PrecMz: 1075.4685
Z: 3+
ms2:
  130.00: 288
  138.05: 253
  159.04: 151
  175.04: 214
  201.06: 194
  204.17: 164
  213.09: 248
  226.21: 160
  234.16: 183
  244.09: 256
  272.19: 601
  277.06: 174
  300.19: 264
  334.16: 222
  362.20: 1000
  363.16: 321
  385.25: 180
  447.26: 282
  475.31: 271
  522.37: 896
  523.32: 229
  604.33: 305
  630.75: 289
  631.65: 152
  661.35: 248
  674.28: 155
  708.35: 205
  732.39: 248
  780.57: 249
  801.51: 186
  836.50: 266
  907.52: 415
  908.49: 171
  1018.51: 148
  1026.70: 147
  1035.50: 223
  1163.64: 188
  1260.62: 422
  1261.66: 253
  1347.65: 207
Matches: no reliable match
Neutral mass: 3223.384 Da

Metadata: Species of origin: Mus musculus. The mass spectrometer was Orbitrap Fusion Lumos. Fragment tolerance: 0.5 m/z.